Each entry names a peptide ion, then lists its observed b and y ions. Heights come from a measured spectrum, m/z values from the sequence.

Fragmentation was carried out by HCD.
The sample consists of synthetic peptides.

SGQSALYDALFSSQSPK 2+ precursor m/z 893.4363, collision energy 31
145.06	35	b2
147.11	71	y1
244.17	57	y2
273.12	52	b3
331.20	32	y3
360.15	54	b4
431.19	87	b5
546.29	44	y5
633.32	81	y6
707.34	7	b7
780.39	113	y7
893.47	999	y8
964.51	48	y9
1006.48	19	b10
1079.54	88	y10
1153.55	4	b11
1240.58	2	b12
1242.60	132	y11
1355.68	67	y12
1426.72	5	y13
1513.75	35	y14

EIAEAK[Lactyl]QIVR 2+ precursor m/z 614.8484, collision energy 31
175.12	868	y1
243.13	363	b2
274.19	189	y2
314.17	78	b3
358.23	36	y5^2+
387.27	215	y3
393.75	57	y6^2+
443.21	59	b4
458.27	22	y7^2+
493.79	50	y8^2+
514.25	102	b5
515.33	512	y4
550.33	20	y9^2+
714.37	53	b6
715.45	518	y5
786.48	999	y6
915.53	458	y7
986.56	974	y8
1099.65	6	y9

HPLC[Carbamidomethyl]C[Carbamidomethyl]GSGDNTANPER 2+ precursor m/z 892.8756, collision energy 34
175.12	279	y1
235.12	999	b2
401.21	244	y3
515.26	94	y4
719.28	116	y13^2+
801.38	420	y7
824.35	219	y15^2+
1060.47	191	y10
1117.49	190	y11
1277.52	176	y12
1437.55	527	y13
1550.63	420	y14
1647.68	123	y15

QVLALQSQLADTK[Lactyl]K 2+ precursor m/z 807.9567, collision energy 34
147.11	339	y1
228.13	754	b2
341.22	829	b3
347.23	477	y2
412.26	363	b4
448.28	499	y3
563.30	446	y4
634.34	530	y5
747.42	475	y6
875.48	167	y7
962.52	999	y8
1090.57	721	y9
1203.66	817	y10
1274.70	655	y11
1387.78	733	y12

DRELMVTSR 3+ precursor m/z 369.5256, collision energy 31
175.12	435	y1
201.09	22	b3^2+
231.64	39	y4^2+
262.15	148	y2
272.14	34	b2
297.16	72	y5^2+
363.20	999	y3
401.18	226	b3
423.21	24	b7^2+
462.27	989	y4
514.26	834	b4
593.31	111	y5
645.30	606	b5
744.37	68	b6

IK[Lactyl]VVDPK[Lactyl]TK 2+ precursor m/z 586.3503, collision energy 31
147.11	708	y1
248.16	59	y2
314.21	821	b2
380.22	16	y6^2+
413.28	300	b3
448.28	43	y3
512.34	19	b4
529.81	150	y8^2+
545.33	999	y4
660.36	237	y5
759.42	316	y6
858.49	604	y7
1058.61	95	y8

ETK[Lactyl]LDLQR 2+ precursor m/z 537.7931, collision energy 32
175.12	447	y1
231.10	66	b2
266.15	6	y4^2+
303.18	151	y2
330.17	32	b5^2+
386.71	6	b6^2+
416.26	375	y3
422.75	102	y6^2+
431.21	69	b3
473.27	38	y7^2+
531.29	943	y4
544.30	24	b4
644.37	999	y5
844.49	226	y6
945.54	32	y7

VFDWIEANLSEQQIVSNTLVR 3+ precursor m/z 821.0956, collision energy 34
175.12	249	y1
247.14	91	b2
274.19	69	y2
362.17	299	b3
387.27	43	y3
488.32	49	y4
548.25	95	b4
602.36	104	y5
661.33	50	b5
689.39	576	y6
788.46	999	y7
790.38	55	b6
861.41	42	b7
901.55	458	y8
975.46	35	b8
1029.61	234	y9
1088.54	62	b9
1157.66	179	y10
1286.71	58	y11
1373.74	102	y12